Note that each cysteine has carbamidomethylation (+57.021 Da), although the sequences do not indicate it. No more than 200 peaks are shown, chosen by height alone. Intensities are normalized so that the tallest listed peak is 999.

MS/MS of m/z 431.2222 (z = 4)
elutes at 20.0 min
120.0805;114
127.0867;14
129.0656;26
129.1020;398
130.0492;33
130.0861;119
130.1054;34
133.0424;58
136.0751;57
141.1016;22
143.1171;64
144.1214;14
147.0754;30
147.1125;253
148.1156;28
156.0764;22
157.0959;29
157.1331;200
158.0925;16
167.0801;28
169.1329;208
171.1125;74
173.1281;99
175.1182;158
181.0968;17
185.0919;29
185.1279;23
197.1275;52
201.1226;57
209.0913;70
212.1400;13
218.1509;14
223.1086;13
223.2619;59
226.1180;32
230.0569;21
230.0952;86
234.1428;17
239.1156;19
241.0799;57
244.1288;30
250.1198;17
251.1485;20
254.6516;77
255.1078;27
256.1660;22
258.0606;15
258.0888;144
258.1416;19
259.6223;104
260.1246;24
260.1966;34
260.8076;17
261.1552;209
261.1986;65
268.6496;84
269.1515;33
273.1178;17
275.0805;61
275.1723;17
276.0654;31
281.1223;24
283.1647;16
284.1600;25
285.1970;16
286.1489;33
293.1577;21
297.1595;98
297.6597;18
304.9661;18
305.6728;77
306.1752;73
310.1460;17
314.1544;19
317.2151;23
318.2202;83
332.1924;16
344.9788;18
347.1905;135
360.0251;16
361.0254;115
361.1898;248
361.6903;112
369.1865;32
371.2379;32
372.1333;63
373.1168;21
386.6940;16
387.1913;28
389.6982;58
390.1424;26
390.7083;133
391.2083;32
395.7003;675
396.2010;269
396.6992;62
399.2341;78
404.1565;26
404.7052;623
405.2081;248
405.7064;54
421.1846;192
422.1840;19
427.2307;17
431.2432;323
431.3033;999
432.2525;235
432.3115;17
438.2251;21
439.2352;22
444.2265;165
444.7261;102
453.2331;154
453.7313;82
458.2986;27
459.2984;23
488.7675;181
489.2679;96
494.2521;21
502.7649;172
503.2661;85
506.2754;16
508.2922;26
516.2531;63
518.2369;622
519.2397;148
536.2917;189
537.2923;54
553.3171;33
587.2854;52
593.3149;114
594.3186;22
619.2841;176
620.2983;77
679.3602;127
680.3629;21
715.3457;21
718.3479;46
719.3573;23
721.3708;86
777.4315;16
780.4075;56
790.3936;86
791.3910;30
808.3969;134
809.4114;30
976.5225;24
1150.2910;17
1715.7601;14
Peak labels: 147.1125 (y1 +K), 261.1552 (y2 +N), 421.1846 (y3 +C), 518.2369 (y4 +P), 259.6223 (y4++), 619.2841 (y5 +T), 310.1460 (y5++), 718.3479 (y6 +V), 286.1489 (b2 +RE), 399.2341 (b3 +L), 536.2917 (b4 +H), 268.6496 (b4++), 593.3149 (b5 +G), 297.1595 (b5++), 721.3708 (b6 +Q), 361.1898 (b6++), 808.3969 (b7 +S), 404.7052 (b7++), 453.2331 (b8++ +P), 502.7649 (b9++ +V), 129.1020 (y1-H2O), 130.0861 (y1-NH3), 244.1288 (y2-NH3), 404.1565 (y3-NH3), 790.3936 (b7-H2O), 395.7003 (b7-H2O++), 444.2265 (b8-H2O++), 494.2521 (b9-NH3++), 371.2379 (a3), 780.4075 (a7), 157.0959 (SP-CO internal), 167.0801 (SP-H2O internal), 169.1329 (PV-CO internal), 173.1281 (VT-CO internal), 185.0919 (SP internal), 197.1275 (PV internal), 201.1226 (VT internal), 230.0952 (PC-CO internal), 251.1485 (LH internal), 255.1078 (GQS-H2O internal), 258.0888 (PC internal), 273.1178 (GQS internal), 275.0805 (CN internal), 284.1600 (SPV internal), 372.1333 (PCN internal), 133.0424 (immonium C(cam)), 130.1054 (y1-H2O 13C), 148.1156 (y1 13C), 260.1246 (y4++ 13C), 269.1515 (b4++ 13C), 297.6597 (b5++ 13C), 361.6903 (b6++ 13C), 396.2010 (b7-H2O++ 13C), 396.6992 (b7-H2O++ 13C2), 405.2081 (b7++ 13C), 405.7064 (b7++ 13C2), 422.1840 (y3 13C), 444.7261 (b8-H2O++ 13C), 453.7313 (b8++ 13C), 503.2661 (b9++ 13C), 519.2397 (y4 13C), 537.2923 (b4 13C), 594.3186 (b5 13C), 719.3573 (y6 13C), 791.3910 (b7-H2O 13C)
Best candidate: RELHGQSPVVTPCNK - high, 99%
Modified residues: only the fixed ones
Chemical formula: C72H120N24O23S
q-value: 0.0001
Protein: Cleavage and polyadenylation specificity factor subunit 6 (Cpsf6, Q6NVF9)
Residues: 147-161
Neutral mass: 1720.860 Da

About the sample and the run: The sample was taken from Mus musculus. Experimental condition: material: male germ cells; fraction: fraction 3. The peptides result from digestion with trypsin. The spectra come from Q Exactive HF, and fragmentation was by HCD.